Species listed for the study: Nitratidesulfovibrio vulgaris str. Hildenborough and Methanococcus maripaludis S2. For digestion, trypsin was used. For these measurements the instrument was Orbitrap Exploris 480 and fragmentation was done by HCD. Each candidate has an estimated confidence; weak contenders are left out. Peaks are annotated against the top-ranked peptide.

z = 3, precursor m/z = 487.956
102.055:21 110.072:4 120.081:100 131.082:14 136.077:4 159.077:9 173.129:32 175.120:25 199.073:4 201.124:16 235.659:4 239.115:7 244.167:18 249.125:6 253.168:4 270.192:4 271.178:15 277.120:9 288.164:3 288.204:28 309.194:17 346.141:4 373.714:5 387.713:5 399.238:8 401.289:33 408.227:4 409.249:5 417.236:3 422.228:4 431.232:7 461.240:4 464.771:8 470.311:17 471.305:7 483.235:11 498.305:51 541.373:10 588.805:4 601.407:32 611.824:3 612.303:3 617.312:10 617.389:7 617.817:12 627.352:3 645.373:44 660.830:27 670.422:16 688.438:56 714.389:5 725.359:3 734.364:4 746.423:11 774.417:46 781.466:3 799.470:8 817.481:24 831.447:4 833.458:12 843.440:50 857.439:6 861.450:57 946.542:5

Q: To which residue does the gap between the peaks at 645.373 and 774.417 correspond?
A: Between the peaks lies a gap of 129.044, matching glutamate (E), for which the residue mass is 129.043.

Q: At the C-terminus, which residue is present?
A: Arginine [R].

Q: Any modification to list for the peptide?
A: The answer is no.

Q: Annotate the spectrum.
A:
175.120 → y1+
288.204 → y2+
401.289 → y3+
601.407 → y5+
688.438 → y6+
817.481 → y7+
409.249 → y7++
270.192 → b2+
399.238 → b3+
498.305 → b4+
645.373 → b5+
774.417 → b6+
387.713 → b6++
861.450 → b7+
431.232 → b7++
271.178 → y2-NH3+
470.311 → y4-H2O+
235.659 → y4-H2O++
670.422 → y6-H2O+
799.470 → y7-H2O+
946.542 → y8-H2O+
253.168 → b2-NH3+
843.440 → b7-H2O+
746.423 → a6+
833.458 → a7+
173.129 → internal SI-CO
201.124 → internal SI
249.125 → internal FE-CO
277.120 → internal FE
102.055 → immonium E
120.081 → immonium F

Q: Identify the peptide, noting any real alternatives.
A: LREVFESISIIR (confidence 99%)

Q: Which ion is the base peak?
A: The peak at m/z 120.081 belongs to immonium F, i.e. the immonium ion of phenylalanine.